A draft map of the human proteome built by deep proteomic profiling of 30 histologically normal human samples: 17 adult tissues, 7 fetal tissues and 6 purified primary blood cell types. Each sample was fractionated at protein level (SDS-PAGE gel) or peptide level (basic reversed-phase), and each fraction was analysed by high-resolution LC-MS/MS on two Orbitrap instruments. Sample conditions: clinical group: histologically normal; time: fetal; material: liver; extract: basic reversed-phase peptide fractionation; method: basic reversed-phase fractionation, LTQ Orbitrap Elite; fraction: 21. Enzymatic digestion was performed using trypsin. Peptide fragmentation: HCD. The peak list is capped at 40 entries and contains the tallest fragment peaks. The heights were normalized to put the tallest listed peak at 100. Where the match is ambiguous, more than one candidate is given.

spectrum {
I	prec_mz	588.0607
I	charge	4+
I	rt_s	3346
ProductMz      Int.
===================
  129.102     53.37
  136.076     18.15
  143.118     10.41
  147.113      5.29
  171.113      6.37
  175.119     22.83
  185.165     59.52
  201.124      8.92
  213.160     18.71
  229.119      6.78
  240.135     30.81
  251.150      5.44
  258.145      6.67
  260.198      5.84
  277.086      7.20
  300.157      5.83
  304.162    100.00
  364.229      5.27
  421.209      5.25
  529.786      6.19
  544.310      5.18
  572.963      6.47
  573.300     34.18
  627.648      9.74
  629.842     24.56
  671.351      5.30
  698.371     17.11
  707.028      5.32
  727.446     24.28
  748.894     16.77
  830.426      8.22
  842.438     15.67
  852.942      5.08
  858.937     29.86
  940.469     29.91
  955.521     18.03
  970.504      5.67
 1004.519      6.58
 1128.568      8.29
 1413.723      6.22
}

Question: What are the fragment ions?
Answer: 304.162 (y2) | 185.165 (a2) | 573.300 (y10²⁺) | 240.135 (int EK-H2O) | 940.469 (y16²⁺) | 858.937 (y15²⁺) | 629.842 (y11²⁺) | 175.119 (y1) | 213.160 (b2) | 136.076 (immonium Y) | 698.371 (y12²⁺) | 748.894 (y13²⁺) | 201.124 (int LS) | 1128.568 (y10-NH3) | 830.426 (y14²⁺) | 229.119 (int VE) | 258.145 (int EK) | 1004.519 (y17²⁺) | 572.963 (y15³⁺) | 529.786 (y9²⁺) | 300.157 (int GEL) | 970.504 (y8-NH3) | 251.150 (int HL) | 671.351 (y5-NH3) | 421.209 (int EKY)

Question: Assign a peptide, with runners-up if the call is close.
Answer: IVEKYGYTHLSAGELLRDER, probability 0.99

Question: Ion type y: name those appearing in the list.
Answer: y1, y2, y9, y10, y11, y12, y13, y14, y15, y16 and y17.

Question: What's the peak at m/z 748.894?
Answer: m/z 748.894 is identified as y13²⁺, representing the last 13 residues (THLSAGELLRDER), charge 2+.